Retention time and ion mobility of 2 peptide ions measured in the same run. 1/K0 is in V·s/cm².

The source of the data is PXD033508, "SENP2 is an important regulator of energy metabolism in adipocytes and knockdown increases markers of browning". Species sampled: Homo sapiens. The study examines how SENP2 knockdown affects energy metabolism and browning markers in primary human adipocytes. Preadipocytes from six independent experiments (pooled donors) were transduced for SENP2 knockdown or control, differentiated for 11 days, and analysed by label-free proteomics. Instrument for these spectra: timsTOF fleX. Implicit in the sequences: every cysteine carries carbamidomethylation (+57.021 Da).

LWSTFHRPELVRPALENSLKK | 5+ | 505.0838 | 32.2 min | 0.811
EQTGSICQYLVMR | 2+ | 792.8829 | 45.6 min | 1.035